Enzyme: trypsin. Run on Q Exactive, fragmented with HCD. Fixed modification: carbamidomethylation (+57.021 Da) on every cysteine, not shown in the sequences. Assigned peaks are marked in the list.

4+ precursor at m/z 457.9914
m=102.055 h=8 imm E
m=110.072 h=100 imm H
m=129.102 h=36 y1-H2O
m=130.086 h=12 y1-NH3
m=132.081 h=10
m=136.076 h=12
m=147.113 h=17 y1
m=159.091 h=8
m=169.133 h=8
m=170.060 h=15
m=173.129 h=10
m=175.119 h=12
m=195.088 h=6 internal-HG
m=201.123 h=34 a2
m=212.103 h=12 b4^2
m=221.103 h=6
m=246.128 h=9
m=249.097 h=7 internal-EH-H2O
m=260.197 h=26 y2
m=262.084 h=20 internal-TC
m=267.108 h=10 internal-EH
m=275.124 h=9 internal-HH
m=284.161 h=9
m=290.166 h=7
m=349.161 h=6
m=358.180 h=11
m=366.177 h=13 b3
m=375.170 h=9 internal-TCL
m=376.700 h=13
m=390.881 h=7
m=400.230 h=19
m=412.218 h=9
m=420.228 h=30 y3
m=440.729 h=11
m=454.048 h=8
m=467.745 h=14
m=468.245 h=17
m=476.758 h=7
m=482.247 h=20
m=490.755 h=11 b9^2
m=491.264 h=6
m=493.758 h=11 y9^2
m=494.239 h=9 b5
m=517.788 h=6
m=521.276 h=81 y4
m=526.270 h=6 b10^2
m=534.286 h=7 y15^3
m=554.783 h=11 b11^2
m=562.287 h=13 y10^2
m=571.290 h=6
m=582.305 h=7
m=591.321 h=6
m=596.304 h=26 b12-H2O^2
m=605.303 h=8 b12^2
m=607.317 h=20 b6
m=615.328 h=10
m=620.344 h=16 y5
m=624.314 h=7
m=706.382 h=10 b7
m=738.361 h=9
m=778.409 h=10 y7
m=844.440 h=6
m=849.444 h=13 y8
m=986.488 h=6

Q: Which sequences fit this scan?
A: {"VEHGALVHHAGTVTCLK": "high"}

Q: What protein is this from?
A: p21-activated protein kinase-interacting protein 1 (Pak1ip1, Q9DCE5), residues 73 to 89.

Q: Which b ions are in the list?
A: b3, b4, b5, b6, b7, b9, b10, b11 and b12.

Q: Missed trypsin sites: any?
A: None present.